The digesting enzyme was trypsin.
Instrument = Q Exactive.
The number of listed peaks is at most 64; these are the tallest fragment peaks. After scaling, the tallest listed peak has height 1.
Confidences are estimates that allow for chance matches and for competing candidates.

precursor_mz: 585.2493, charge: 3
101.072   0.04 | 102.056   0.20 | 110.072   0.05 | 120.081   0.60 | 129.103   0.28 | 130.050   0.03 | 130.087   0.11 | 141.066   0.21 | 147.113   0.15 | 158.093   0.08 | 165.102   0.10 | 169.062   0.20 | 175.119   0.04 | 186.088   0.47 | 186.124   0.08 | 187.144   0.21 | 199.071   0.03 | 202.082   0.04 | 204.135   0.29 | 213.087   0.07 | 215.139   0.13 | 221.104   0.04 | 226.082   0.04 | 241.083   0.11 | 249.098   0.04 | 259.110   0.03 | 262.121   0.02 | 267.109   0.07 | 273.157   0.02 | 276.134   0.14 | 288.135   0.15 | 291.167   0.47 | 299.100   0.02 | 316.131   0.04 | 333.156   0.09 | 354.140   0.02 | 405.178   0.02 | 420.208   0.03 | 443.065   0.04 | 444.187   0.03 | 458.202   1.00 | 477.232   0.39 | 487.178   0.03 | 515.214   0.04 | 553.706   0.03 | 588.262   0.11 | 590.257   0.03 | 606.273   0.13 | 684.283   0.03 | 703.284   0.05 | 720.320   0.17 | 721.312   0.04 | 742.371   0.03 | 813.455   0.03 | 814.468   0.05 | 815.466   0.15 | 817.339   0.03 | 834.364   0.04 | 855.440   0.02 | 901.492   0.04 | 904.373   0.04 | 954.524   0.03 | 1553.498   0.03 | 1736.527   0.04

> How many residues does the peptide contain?
The peptide is 16 residues long.

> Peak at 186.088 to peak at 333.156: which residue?
That is a gap of 147.068, so it matches phenylalanine (F) (residue mass 147.068).

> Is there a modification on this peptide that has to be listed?
None to report.

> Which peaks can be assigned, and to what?
- imm F, 120.081
- y_3, 291.167
- b_2, 186.088
- y_5, 477.232
- y_2, 204.135
- y_1-H2O, 129.103
- imm E, 102.056
- b_2-NH3, 169.062
- y_7, 720.320
- y_1, 147.113
- internal-FQ, 276.134
- y_6, 606.273
- y_6-H2O, 588.262
- y_1-NH3, 130.087
- b_3, 333.156
- a_2, 158.093
- y_2-H2O, 186.124
- y_7-NH3, 703.284
- internal-NS, 202.082
- y_8, 834.364
- y_9-NH3, 904.373
- imm Q, 101.072
- b_3-NH3, 316.131
- y_8-NH3, 817.339
- b_5, 590.257
- b_4-NH3, 444.187
- y_4, 420.208
- internal-NF, 262.121
- internal-FQE, 405.178
- y_3-H2O, 273.157

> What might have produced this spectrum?
#1 ANFQEENSNNEGESGK (99%)

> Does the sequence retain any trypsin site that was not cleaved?
There are none.

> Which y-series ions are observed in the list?
y1, y2, y3, y4, y5, y6, y7 and y8.

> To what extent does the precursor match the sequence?
Referenced to the computed m/z of 585.2468, the error is +4.2 ppm.